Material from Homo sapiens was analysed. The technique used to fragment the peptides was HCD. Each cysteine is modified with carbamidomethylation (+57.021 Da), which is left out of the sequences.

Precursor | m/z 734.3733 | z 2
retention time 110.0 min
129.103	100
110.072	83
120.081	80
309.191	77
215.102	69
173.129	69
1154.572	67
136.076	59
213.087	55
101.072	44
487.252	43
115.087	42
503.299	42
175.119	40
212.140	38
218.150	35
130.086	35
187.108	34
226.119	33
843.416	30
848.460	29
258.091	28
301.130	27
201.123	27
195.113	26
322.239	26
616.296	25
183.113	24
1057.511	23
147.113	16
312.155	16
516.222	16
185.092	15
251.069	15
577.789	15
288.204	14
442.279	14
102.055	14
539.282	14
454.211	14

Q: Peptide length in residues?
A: Residues: 14.

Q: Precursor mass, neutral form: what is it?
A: Result 1466.732 Da; calc: (m/z − 1.00728) × 2.

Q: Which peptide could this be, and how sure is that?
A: VDVPDVNIEGPDAK
Chance of being right: 99%

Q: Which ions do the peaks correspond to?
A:
- 102.055: immonium E
- 129.103: y1-H2O+
- 130.086: y1-NH3+
- 147.113: y1+
- 187.108: a2+
- 201.123: y2-NH3+
- 215.102: b2+
- 218.150: y2+
- 312.155: internal DVP
- 487.252: y5+
- 539.282: internal PDVNI
- 577.789: y11++
- 616.296: y6+
- 843.416: y8+
- 1057.511: y10+
- 1154.572: y11+

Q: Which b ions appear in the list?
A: b2.

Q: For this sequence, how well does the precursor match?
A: The deviation from the calculated m/z of 734.3699 is +4.6 ppm.

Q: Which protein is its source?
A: Neuroblast differentiation-associated protein AHNAK (AHNAK, Q09666), residues 3188 to 3201.